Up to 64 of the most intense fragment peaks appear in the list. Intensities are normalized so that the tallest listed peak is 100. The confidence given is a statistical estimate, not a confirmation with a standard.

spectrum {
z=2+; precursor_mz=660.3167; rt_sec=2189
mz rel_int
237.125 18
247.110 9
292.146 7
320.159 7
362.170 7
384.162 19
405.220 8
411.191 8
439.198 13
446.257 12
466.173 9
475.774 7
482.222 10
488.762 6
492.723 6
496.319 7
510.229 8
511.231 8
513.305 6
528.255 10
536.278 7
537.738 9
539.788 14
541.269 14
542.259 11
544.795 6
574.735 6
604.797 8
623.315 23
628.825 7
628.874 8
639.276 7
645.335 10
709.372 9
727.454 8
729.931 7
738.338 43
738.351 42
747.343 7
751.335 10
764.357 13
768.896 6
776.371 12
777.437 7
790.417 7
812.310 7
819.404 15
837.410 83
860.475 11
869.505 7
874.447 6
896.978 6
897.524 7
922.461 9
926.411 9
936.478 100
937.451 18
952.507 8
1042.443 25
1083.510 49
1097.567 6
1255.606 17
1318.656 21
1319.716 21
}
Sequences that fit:
1) VSDHALDVVM[Oxidation]FA	confident, 99%
Modifications: oxidation on M10
Elemental formula: C58H90N14O19S
Calculated monoisotopic mass: 1318.6227 Da
Precursor mass error: -2.9 ppm
Measured neutral mass: 1318.619 Da
Specificity: one end was not made by the enzyme
Interpreted peaks: y2 237.13 | internal-VM[Oxidation] 247.11 | y3-CH4SO 320.16 | y3 384.16 | b4 439.20 | b5 510.23 | b10++ 542.26 | b6 623.32 | b7 738.34 | b8-H2O 819.40 | b8 837.41 | b9 936.48 | b10 1083.51

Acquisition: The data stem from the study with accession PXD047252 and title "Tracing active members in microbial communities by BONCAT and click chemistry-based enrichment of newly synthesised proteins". Species in the dataset: Saccharomyces cerevisiae and Escherichia coli str. K-12 substr. W3110. Sample details: extract: newly synthesised protein eluate (amino acid-blocked streptavidin beads). Digestion: trypsin. Instrument = Bruker Daltonics timsTOF series.